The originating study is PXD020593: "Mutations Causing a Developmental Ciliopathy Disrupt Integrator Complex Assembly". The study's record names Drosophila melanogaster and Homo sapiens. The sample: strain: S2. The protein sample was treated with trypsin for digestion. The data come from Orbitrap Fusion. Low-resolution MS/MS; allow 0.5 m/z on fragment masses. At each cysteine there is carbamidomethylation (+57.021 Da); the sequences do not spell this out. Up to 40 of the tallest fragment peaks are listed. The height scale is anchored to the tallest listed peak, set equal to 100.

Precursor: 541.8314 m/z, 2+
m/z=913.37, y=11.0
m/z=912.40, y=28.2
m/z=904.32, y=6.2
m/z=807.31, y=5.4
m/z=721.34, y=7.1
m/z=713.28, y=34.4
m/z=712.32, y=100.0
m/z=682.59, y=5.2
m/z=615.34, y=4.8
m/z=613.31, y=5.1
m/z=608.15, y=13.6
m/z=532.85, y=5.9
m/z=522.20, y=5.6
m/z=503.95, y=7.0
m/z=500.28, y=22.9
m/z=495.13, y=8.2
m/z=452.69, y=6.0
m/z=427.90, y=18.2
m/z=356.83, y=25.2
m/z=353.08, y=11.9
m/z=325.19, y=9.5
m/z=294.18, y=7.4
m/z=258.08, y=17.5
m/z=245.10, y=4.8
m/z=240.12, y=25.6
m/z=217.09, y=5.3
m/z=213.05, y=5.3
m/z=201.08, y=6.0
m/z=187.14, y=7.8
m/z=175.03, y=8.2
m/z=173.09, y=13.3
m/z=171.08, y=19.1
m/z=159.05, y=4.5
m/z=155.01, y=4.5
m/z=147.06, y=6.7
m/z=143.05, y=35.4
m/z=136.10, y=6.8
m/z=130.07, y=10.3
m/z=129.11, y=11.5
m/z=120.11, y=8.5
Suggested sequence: GISIPDVILR
Match confidence: 0.99
Modified residues: none | Elemental formula: C49H87N13O14 | Monoisotopic mass: 1081.6495 Da | Precursor mass error: -1.2 ppm | Intensity explained: 64% | Backbone bonds with an ion: 6 of 9
Matched peaks: 175.03 y1 +R; 500.28 y4 +VIL; 615.34 y5 +D; 712.32 y6 +P; 356.83 y6^2+; 912.40 y8 +SI; 171.08 b2 +GI; 258.08 b3 +S; 240.12 b3-H2O; 353.08 b4-H2O; 143.05 a2; 532.85 precursor-H2O^2+; 713.28 y6 isotope; 913.37 y8 isotope